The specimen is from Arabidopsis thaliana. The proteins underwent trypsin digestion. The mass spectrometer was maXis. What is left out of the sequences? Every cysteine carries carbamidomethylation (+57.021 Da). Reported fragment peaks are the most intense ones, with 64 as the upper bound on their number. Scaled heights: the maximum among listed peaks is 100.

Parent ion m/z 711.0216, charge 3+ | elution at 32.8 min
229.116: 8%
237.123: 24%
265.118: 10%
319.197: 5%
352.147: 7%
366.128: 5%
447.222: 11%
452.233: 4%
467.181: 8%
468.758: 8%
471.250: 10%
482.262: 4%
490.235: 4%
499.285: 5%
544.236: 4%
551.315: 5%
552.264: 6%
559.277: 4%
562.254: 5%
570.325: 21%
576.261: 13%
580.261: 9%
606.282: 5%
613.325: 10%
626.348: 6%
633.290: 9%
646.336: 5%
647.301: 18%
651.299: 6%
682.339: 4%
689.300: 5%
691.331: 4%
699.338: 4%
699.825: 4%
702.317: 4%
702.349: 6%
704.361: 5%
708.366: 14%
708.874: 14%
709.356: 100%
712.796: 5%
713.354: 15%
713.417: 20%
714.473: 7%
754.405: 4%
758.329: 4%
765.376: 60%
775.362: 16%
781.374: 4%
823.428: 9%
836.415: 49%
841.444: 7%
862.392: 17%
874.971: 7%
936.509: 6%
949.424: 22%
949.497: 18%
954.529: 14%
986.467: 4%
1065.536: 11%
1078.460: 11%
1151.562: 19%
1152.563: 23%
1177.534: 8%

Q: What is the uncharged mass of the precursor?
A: Using (m/z − 1.00728) × 3, the mass is 2130.043 Da.

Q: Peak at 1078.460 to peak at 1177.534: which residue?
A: Spacing 99.074 -> valine (V), residue mass 99.068.

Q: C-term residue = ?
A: K (lysine).

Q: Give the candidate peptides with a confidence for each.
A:
1) VVTQAAPSSIVESSQAEGGGEK (prob. 99%)

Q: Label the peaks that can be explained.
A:
ion	m/z
y5	447.222
b5-NH3	482.262
b5	499.285
b6	570.325
y6	576.261
y12-H2O(2+)	580.261
PSSIVE internal	613.325
y7	647.301
b8	754.405
y8-NH3	758.329
y8	775.362
y16(2+)	781.374
b9-H2O	823.428
b9	841.444
y9	862.392
b10-H2O	936.509
y10	949.424
b10	954.529
y11	1078.460
y12	1177.534

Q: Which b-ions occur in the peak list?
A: b5, b6, b8, b9 and b10.

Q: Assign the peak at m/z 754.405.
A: mz=754.405; ion=b8; description=the first 8 residues (VVTQAAPS), charge 1+